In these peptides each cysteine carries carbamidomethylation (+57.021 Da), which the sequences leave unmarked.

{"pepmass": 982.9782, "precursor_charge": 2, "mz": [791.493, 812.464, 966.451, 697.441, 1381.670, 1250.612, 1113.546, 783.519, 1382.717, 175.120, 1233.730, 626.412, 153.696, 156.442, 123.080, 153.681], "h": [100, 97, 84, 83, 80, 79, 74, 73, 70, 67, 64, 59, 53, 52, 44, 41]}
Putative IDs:
#1 VLDQQMHEGN(+0.98)DAPLLQR (fairly confident)
Modifications: deamidation on N10
Formula: C82H133N25O29S
Calculated mass: 1963.9422 Da
Precursor error: -0.2 ppm
Intensity explained: 43%
Backbone bonds with an ion: 6 of 16
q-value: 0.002
Precursor neutral mass: 1963.942 Da
Order not shown by the fragments: V1-Q5, E8-N10, A12-Q16
Explained peaks: {"175.120": "y_1", "697.441": "y_6", "812.464": "y_7", "1113.546": "y_10", "1250.612": "y_11", "1381.670": "y_12"}

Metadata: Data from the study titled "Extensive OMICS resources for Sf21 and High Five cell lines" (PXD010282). The study covers Spodoptera frugiperda and Trichoplusia ni. Recorded for this sample: strain: High Five; material: cells; extract: tryptic peptides, high pH reversed-phase prefractionated; method: MaxQuant Andromeda peak list, HCD FTMS. The sample was digested using trypsin. Fragment m/z values are singly charged equivalents where a charge could be assigned, and as recorded otherwise.